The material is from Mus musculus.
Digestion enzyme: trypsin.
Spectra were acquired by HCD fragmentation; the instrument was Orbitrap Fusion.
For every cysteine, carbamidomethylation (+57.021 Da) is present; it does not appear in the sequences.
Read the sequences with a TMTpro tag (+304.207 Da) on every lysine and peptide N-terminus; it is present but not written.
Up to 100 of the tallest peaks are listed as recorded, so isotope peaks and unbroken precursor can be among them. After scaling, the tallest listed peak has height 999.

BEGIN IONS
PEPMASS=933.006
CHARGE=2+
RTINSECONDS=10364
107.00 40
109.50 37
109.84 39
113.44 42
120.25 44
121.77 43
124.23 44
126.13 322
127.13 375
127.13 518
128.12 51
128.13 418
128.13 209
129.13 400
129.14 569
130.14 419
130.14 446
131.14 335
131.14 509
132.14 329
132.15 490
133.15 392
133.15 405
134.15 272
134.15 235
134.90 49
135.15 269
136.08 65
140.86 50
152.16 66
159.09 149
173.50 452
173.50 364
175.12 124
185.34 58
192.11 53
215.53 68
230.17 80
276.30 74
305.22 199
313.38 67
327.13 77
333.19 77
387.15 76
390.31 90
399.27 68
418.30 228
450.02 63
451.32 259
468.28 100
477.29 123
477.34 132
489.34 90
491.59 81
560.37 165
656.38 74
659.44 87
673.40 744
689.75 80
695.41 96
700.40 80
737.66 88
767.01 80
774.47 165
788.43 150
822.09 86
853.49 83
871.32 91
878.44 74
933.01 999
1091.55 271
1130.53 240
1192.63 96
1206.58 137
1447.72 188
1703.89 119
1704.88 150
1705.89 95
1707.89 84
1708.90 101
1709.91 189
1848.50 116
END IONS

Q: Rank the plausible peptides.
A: LAAVDATMN[Deamidated]QVLASR - 99%

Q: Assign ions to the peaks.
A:
precursor++	933.01
y6	673.40
reporter	129.14
reporter	127.13
reporter	131.14
reporter	132.15
reporter	130.14
reporter	130.14
reporter	128.13
reporter	133.15
reporter	129.13
reporter	133.15
reporter	127.13
reporter	131.14
reporter	132.14
reporter	126.13
reporter	134.15
y10	1091.55
reporter	135.15
reporter	134.15
b1	418.30
reporter	128.13
intact tag	305.22
y14	1447.72
b3	560.37
b5	774.47
y7	788.43
y11	1206.58
y1	175.12
b9	1192.63
b2	489.34
a1	390.31
b4	659.44
y3	333.19
y6-NH3	656.38
reporter	128.12

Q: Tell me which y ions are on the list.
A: y1, y3, y6, y7, y10, y11 and y14.

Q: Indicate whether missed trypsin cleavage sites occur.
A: No site was missed.

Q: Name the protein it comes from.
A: Protein disulfide-isomerase A6 (Pdia6, Q3TML0), residues 222 to 236.